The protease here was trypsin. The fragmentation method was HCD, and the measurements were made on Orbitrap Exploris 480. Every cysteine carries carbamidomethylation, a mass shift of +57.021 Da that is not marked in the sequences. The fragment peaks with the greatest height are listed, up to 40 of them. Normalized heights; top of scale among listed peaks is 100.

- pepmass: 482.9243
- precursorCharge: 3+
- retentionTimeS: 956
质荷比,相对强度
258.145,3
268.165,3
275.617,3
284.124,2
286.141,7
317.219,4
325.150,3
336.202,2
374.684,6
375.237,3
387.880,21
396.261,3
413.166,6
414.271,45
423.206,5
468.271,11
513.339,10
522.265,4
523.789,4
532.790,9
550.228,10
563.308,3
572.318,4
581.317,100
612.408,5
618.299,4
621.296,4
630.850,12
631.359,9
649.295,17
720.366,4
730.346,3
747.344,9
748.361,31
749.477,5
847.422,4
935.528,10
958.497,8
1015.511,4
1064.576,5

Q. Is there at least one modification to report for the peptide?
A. No modifications to list.

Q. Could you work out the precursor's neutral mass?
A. 1445.751 Da [(m/z − 1.00728) × 3].

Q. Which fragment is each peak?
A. y3 +LGK (317.219); y4 +P (414.271); y5 +V (513.339); y6 +V (612.408); y7++ +H (375.237); y9 +GE (935.528); y9++ (468.271); y10 +E (1064.576); y10++ (532.790); y11++ +P (581.317); y11+++ (387.880); y12++ +V (630.850); b3 +GEV (286.141); y4-H2O (396.261); y10-H2O++ (523.789); y11-H2O++ (572.318); a3 (258.145); int PLG (268.165); int PEG (284.124); int HVV (336.202); int PEGE (413.166); int PEGEH (550.228); int PEGEHV (649.295)

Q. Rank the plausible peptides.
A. GEVPEGEHVVPLGK, near certain